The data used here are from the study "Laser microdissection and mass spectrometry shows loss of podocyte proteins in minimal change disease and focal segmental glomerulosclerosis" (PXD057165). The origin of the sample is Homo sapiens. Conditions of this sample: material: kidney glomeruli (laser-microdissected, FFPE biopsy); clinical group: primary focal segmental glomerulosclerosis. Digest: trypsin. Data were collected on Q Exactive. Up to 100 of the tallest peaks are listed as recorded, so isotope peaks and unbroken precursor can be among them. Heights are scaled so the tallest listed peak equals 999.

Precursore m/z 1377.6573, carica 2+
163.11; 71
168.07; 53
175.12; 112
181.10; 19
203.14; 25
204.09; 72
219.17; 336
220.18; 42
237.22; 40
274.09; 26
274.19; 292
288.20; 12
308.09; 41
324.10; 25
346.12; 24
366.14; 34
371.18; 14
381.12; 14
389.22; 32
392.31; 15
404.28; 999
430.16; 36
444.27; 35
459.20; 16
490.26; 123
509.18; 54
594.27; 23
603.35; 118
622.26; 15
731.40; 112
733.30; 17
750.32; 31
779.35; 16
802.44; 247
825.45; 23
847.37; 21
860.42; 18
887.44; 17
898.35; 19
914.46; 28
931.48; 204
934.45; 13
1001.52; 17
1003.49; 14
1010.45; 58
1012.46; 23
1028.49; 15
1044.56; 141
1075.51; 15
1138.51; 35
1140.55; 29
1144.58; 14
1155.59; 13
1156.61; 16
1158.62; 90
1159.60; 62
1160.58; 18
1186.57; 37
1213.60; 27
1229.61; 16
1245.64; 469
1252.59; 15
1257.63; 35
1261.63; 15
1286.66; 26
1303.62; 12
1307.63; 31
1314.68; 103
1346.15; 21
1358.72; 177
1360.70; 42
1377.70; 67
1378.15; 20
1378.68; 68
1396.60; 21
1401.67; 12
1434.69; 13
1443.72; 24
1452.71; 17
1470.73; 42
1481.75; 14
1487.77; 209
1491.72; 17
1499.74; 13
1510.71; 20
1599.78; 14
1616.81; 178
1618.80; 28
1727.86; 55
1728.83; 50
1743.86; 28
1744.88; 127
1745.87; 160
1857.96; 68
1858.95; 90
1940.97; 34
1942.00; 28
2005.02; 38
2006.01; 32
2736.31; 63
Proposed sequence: YC[Carbamidomethyl]GQLQM[Oxidation]IQEQ[Deamidated]ISNLEAQITDVR (high)
PTMs: carbamidomethylation on C2, oxidation on M7 and deamidation on Q11
Error: +0.0 ppm
Intensity explained: 48%
Bond coverage: 21 of 22
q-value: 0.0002
Protein: Keratin, type I cytoskeletal 9 (KRT9, P35527)
Observed mass: 2753.300 Da
Residues the ladder does not order: Y1-C2
Interpreted peaks:
ion	m/z
y(1)	175.12
y(2)	274.19
b(2)	324.10
internal-C[Carbamidomethyl]GQ	346.12
b(3)	381.12
y(3)	389.22
internal-C[Carbamidomethyl]GQL	459.20
y(4)	490.26
b(4)	509.18
a(5)	594.27
y(5)	603.35
b(5)	622.26
y(6)	731.40
b(6)-NH3	733.30
b(6)	750.32
y(7)	802.44
y(8)-NH3	914.46
y(8)	931.48
b(8)	1010.45
y(9)	1044.56
b(9)	1138.51
y(10)	1158.62
y(11)	1245.64
y(12)	1358.72
b(11)	1396.60
y(13)-NH3	1470.73
y(13)	1487.77
y(14)-NH3	1599.78
y(14)	1616.81
y(15)-NH3	1727.86
y(15)	1744.88
y(16)	1857.96
y(17)	2005.02